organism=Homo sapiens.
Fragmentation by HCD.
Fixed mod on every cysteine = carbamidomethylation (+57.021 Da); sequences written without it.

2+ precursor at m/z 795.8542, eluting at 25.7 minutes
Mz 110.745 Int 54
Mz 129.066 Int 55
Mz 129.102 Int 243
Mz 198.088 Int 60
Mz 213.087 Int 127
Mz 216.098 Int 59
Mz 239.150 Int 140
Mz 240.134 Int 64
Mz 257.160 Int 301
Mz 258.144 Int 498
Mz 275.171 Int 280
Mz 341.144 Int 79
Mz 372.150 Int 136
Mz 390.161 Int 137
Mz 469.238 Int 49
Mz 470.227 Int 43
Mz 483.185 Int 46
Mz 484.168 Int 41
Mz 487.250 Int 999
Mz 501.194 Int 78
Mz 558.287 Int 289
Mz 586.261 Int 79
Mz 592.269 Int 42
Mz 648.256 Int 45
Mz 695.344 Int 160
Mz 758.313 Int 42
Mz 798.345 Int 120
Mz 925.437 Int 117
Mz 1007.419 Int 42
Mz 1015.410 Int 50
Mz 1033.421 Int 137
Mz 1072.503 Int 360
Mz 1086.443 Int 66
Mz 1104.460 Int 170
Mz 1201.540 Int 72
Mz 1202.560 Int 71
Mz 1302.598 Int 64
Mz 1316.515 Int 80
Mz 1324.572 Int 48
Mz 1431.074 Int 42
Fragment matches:
| m/z | ion |
|---|---|
| 487.250 | y4+ |
| 258.144 | y2-NH3+ |
| 1072.503 | y9+ |
| 257.160 | y2-H2O+ |
| 558.287 | y5+ |
| 275.171 | y2+ |
| 129.102 | y1-H2O+ |
| 1104.460 | b10+ |
| 695.344 | y6+ |
| 1033.421 | b9+ |
| 390.161 | b4+ |
| 372.150 | b4-H2O+ |
| 213.087 | PD internal |
| 925.437 | y8+ |
| 341.144 | PDQ internal |
| 501.194 | b5-H2O+ |
| 1201.540 | y10+ |
| 1086.443 | b10-H2O+ |
| 1302.598 | y11+ |
| 198.088 | NT-H2O internal |
| 216.098 | NT internal |
| 1015.410 | b9-H2O+ |
| 469.238 | y4-H2O+ |
| 648.256 | b6-H2O+ |
| 470.227 | y4-NH3+ |
| 592.269 | y10-H2O++ |
Best candidate: SSNTEFETHAPDQK (99%)
PTMs: none; Formula: C66H99N19O27; Precursor error: -1.2 ppm; Share of listed intensity explained: 83%; Backbone bonds with an ion: 8 of 13; Protein: Partitioning defective 6 homolog beta (PARD6B, Q9BYG5); Measured neutral mass: 1589.694 Da; Order not fixed by the main ion series: S1-N3, E7-T8, P11-D12, Q13-K14